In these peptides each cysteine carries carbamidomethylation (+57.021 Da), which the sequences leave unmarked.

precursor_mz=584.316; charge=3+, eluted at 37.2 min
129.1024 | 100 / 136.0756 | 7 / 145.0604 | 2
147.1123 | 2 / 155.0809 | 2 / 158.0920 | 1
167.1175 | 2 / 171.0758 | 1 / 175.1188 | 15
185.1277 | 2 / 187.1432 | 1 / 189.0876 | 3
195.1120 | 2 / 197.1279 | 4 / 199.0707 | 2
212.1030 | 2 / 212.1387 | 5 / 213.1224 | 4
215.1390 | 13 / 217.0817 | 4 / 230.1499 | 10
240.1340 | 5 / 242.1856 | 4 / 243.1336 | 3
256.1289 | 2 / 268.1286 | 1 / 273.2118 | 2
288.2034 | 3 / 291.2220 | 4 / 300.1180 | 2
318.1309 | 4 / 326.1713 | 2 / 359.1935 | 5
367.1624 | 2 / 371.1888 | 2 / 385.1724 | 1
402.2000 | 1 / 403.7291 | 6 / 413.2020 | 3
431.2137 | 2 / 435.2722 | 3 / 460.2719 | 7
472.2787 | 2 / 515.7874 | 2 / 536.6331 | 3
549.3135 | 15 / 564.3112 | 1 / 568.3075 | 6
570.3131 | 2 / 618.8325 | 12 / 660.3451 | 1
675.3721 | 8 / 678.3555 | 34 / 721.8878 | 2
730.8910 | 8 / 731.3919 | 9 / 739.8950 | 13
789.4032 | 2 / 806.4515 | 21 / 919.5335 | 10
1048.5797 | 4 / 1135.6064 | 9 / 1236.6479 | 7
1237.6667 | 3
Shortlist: {"[Carbamyl]-TKELTSELKENFIR": "near certain, 99%"}
Elemental formula: C76H127N21O26
Matched intensity: 59%
Backbone bonds with an ion: 13 of 13
Observed mass: 1749.926 Da
Order not shown by the fragments: none
Assigned peaks:
129.1024 | 100 (?) / 136.0756 | 7 (?) / 145.0604 | 2 (b1)
147.1123 | 2 (?) / 155.0809 | 2 (?) / 158.0920 | 1 (y1-NH3)
167.1175 | 2 (?) / 171.0758 | 1 (int(TS-H2O)) / 175.1188 | 15 (y1)
185.1277 | 2 (?) / 187.1432 | 1 (int(LT-CO)) / 189.0876 | 3 (int(TS))
195.1120 | 2 (?) / 197.1279 | 4 (int(LT-H2O)) / 199.0707 | 2 (int(SE-H2O))
212.1030 | 2 (?) / 212.1387 | 5 (?) / 213.1224 | 4 (?)
215.1390 | 13 (int(LT)) / 217.0817 | 4 (int(SE)) / 230.1499 | 10 (?)
240.1340 | 5 (?) / 242.1856 | 4 (int(LK)) / 243.1336 | 3 (int(EL))
256.1289 | 2 (b2-NH3) / 268.1286 | 1 (?) / 273.2118 | 2 (?)
288.2034 | 3 (y2) / 291.2220 | 4 (?) / 300.1180 | 2 (int(TSE-H2O))
318.1309 | 4 (int(TSE)) / 326.1713 | 2 (?) / 359.1935 | 5 (?)
367.1624 | 2 (?) / 371.1888 | 2 (?) / 385.1724 | 1 (b3-NH3)
402.2000 | 1 (b3) / 403.7291 | 6 (y6(2+)) / 413.2020 | 3 (?)
431.2137 | 2 (int(ELTS)) / 435.2722 | 3 (y3) / 460.2719 | 7 (y7(2+))
472.2787 | 2 (int(KELT)) / 515.7874 | 2 (y8-H2O(2+)) / 536.6331 | 3 (?)
549.3135 | 15 (y4) / 564.3112 | 1 (?) / 568.3075 | 6 (y9(2+))
570.3131 | 2 (?) / 618.8325 | 12 (y10(2+)) / 660.3451 | 1 (y5-H2O)
675.3721 | 8 (y11(2+)) / 678.3555 | 34 (y5) / 721.8878 | 2 (?)
730.8910 | 8 (y12-H2O(2+)) / 731.3919 | 9 (y12-H2O(2+)+i) / 739.8950 | 13 (y12(2+))
789.4032 | 2 (?) / 806.4515 | 21 (y6) / 919.5335 | 10 (y7)
1048.5797 | 4 (y8) / 1135.6064 | 9 (y9) / 1236.6479 | 7 (y10)
1237.6667 | 3 (?)

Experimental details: Taxon: Homo sapiens. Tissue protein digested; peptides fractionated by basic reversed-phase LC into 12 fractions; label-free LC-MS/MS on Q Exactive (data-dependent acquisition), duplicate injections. The protease used was trypsin. Fragmentation: HCD.